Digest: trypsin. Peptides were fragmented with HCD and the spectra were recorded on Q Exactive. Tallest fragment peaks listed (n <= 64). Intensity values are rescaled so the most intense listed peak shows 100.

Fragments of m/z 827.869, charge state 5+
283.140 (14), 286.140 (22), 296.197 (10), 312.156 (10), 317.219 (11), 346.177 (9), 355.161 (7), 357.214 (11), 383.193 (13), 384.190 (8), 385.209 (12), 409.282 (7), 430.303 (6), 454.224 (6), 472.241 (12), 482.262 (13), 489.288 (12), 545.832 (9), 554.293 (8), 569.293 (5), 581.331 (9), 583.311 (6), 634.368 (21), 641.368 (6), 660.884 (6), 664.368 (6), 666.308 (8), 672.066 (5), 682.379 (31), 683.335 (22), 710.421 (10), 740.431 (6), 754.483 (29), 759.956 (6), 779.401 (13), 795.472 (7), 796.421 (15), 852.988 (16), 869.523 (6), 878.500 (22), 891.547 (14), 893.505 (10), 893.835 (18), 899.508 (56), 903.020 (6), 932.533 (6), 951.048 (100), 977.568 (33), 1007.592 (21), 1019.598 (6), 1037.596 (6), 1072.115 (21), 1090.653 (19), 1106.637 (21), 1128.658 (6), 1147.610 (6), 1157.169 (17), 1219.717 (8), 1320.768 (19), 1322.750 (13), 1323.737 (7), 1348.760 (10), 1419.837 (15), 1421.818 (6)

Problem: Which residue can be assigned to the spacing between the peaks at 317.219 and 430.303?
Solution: Measured gap 113.084 versus residue mass 113.084: a match to leucine or isoleucine (L/I).

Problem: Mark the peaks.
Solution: 317.219 y3 +GLK, 430.303 y4 +I, 754.483 y7 +PNI, 891.547 y8 +H, 1019.598 y9 +Q, 1106.637 y10 +S, 1219.717 y11 +L, 1320.768 y12 +T, 660.884 y12(2+), 1419.837 y13 +V, 710.421 y13(2+), 759.956 y14(2+) +V, 795.472 y15(2+) +A, 852.988 y16(2+) +D, 951.048 y18(2+) +PV, 634.368 y18(3+), 1007.592 y19(2+) +L, 672.066 y19(3+), 1072.115 y20(2+) +E, 1128.658 y21(2+) +L, 1157.169 y22(2+) +G, 1348.760 y26(2+), 899.508 y26(3+), 932.533 y27(3+) +V, 286.140 b3 +VAD, 385.209 b4 +V, 472.241 b5 +S, 569.293 b6 +P, 682.379 b7 +I, 878.500 b9 +PV, 977.568 b10 +V, 1090.653 b11 +L, 664.368 b7-H2O, 1322.750 b13-H2O, 1421.818 b14-H2O, 357.214 a4, 283.140 PAN internal, 296.197 PVV internal, 312.156 PVD internal, 383.193 PVDA internal, 384.190 PANT internal, 409.282 IPVV internal, 482.262 PVDAV internal, 554.293 PANTGL internal, 581.331 PVDAVV internal

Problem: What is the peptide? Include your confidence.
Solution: VADVSPIPVVLYSVPANTGLELPVDAVVTLSQHPNIIGLK
Confidence: 0.99

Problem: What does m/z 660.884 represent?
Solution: What appears at m/z 660.884 is y12(2+), namely the last 12 residues (TLSQHPNIIGLK), charge 2+.

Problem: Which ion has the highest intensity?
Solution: For m/z 951.048, the assignment is y18(2+): the last 18 residues (PVDAVVTLSQHPNIIGLK), charge 2+.

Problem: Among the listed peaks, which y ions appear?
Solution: y3, y4, y7, y8, y9, y10, y11, y12, y13, y14, y15, y16, y18, y19, y20, y21, y22, y26 and y27.